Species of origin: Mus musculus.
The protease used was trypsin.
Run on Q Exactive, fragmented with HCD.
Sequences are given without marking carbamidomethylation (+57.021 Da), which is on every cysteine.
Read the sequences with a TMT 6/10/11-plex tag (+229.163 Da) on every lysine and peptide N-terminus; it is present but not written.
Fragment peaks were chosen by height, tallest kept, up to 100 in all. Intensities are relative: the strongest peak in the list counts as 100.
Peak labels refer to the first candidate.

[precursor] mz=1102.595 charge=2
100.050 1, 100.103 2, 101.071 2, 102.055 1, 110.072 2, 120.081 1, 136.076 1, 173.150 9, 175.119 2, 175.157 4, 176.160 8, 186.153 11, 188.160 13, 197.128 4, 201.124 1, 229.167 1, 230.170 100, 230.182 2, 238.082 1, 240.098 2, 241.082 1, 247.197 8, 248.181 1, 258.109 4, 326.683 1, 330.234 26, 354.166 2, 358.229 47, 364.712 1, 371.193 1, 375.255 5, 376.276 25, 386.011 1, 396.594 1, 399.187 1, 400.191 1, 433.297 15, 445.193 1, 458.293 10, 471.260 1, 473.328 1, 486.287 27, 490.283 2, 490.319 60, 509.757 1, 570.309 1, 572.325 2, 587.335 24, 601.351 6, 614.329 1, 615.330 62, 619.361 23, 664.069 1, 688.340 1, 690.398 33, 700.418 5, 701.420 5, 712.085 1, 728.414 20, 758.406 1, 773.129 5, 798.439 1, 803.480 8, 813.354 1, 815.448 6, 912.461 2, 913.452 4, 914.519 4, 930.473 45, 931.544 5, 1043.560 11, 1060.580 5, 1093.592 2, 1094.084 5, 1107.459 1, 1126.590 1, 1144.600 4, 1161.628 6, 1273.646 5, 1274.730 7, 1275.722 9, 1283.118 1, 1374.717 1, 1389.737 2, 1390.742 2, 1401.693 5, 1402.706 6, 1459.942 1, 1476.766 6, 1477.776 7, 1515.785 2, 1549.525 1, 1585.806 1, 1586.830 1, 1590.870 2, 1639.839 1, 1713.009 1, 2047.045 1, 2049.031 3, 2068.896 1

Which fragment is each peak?
376.276 = y1, 433.297 = y2, 490.319 = y3, 619.361 = y4, 690.398 = y5, 803.480 = y6, 931.544 = y7, 1060.580 = y8, 1161.628 = y9, 1274.730 = y10, 1389.737 = y11, 1476.766 = y12, 358.229 = b1, 486.287 = b2, 615.330 = b3, 728.414 = b4, 815.448 = b5, 930.473 = b6, 1043.560 = b7, 1144.600 = b8, 1273.646 = b9, 1401.693 = b10, 1585.806 = b12, 601.351 = y4-H2O, 914.519 = y7-NH3, 912.461 = b6-H2O, 913.452 = b6-NH3, 1126.590 = b8-H2O, 330.234 = a1, 458.293 = a2, 587.335 = a3, 700.418 = a4, 1093.592 = prec-H2O++, 1094.084 = prec-NH3++, 201.124 = int(IS), 240.098 = int(QE-H2O), 258.109 = int(QE), 371.193 = int(QEI), 445.193 = int(EISD), 101.071 = Imm-Q, 102.055 = Imm-E, 230.170 = cleaved tag, 1275.722 = y10 isotope, 1390.742 = y11 isotope, 1402.706 = b10 isotope, 1477.776 = y12 isotope

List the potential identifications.
QQEISDLTEQIAEGGK, probability 0.99